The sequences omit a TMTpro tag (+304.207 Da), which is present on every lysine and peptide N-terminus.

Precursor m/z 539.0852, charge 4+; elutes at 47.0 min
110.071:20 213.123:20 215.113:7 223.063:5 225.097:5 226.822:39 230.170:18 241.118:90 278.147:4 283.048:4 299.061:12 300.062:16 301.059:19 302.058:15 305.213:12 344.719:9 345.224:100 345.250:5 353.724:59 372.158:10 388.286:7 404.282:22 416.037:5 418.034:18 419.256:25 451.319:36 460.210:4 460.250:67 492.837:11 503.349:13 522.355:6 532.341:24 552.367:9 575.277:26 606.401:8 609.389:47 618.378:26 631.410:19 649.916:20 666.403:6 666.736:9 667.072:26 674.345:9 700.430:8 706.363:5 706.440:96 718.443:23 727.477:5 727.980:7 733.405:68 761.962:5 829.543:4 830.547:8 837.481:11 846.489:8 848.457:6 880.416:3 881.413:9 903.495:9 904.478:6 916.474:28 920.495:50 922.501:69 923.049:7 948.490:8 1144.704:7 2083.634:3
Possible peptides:
#1 NLVSHSNIKTK: 99%
Mods: only the fixed ones
Calculated monoisotopic mass: 2152.3150 Da
Precursor error: -1.5 ppm
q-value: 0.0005
Protein: Large ribosomal subunit protein bL28 (rpmB, A0A150WF15)
Location: 15-25
Measured neutral mass: 2152.312 Da
Stretches of unproven order: N7-I8
Marked peaks:
451.32	y1
419.26	b1
532.34	b2
718.44	b4
110.07	imm H
649.92	y6++
631.41	b3
305.21	cleaved tag
492.84	y3++
837.48	b5-H2O
552.37	y2
606.40	y5++
700.43	b4-H2O
761.96	y8++

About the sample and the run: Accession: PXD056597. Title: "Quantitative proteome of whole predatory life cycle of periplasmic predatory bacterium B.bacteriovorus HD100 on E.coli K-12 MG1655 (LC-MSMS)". Organism of origin: Bdellovibrio bacteriovorus HD100. Sample details: strain: HD100 and K-12 MG1655; material: cell pellet; genotype: wild type; medium: Ca/HEPES buffer. The peptides result from digestion with trypsin. Data acquired on Orbitrap Fusion Lumos.